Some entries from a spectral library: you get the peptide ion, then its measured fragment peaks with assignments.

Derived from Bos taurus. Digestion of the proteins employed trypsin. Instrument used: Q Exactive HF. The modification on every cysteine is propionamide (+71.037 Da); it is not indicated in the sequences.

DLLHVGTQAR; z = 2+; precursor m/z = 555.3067
(881.494 74) <y8>;
(768.409 461) <y7>;
(631.351 747) <y6>;
(578.327 108) <b5>;
(546.797 61) <p-NH3²⁺>;
(532.283 1000) <y5>;
(523.245 181);
(497.794 55) <y9²⁺>;
(491.245 95);
(479.261 323) <b4>;
(475.261 70) <y4>;
(451.265 119) <a4>;
(448.218 99);
(441.749 85);
(441.254 197) <y8²⁺>;
(384.708 879) <y7²⁺>;
(384.220 59);
(316.689 85);
(251.151 153) <internal LH>;
(237.134 142) <internal HV>;
(229.118 355) <b2>;
(223.154 61) <internal LH-CO>;
(212.978 63);
(212.957 59);
(209.139 107) <internal HV-CO>;
(201.123 304) <a2>;
(175.119 150) <y1>;
(159.076 107) <internal GT>;
(147.112 184);
(136.075 106);
(131.081 66) <internal GT-CO>;
(130.086 66);
(129.102 134);
(120.080 101);
(110.071 683) <imm. H>;
(102.055 65);
(101.071 83) <imm. Q>;
(86.097 745) <imm. L/I>;
(84.081 104);
(84.045 67) <imm. Q-NH3>
Estimated confidence: firm, 99%